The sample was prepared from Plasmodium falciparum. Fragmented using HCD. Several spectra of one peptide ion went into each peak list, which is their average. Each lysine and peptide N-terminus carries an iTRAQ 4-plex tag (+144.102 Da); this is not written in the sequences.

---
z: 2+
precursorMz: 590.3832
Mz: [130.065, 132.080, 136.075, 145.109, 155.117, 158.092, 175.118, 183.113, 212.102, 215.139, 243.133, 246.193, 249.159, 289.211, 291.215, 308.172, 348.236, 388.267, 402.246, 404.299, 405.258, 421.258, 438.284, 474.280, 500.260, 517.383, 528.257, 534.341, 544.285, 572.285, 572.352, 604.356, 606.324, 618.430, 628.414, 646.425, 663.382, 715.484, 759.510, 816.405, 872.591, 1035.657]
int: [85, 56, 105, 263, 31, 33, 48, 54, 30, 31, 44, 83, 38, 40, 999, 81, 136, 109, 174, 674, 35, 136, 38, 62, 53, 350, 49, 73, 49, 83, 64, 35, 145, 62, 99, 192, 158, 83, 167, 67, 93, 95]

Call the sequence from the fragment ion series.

With m/z 590.3832 and charge 2+, the precursor has a neutral mass of 1178.752 Da.

Stepping through the y ions from the C-terminus, beginning from water plus a proton (19.018):
y1 291.215: +272.197 = K(+144.10)
y2 404.299: +113.084 = L/I
y3 517.383: +113.084 = L/I
y4 646.425: +129.042 = E
y5 759.510: +113.085 = L/I
y6 872.591: +113.081 = L/I
Intact peptide (MH+) less the final y ion: 307.17 = Y with the terminal +144.10

b series (read from the N-terminus; start 1.007, a proton):
b1 308.172: +307.165 = Y with the terminal +144.10
b2 421.258: +113.086 = L/I
b3 534.341: +113.083 = L/I
b4 663.382: +129.041 = E
Taking water and the last b ion from MH+ leaves 498.37 = residues left unassigned

We match the spectrum to YILEIIK, calculated mass 1178.752 Da. These steps cannot tell L from I.

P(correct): 0.99
Peaks accounted for: Y immonium 136.08 | whole tag 145.11 | internal LE-CO 215.14 | internal LE 243.13 | y1 291.22 | b1 308.17 | y2 404.30 | b2 421.26 | y3 517.38 | b3 534.34 | y4-H2O 628.41 | y4 646.43 | b4 663.38 | y5 759.51 | y6 872.59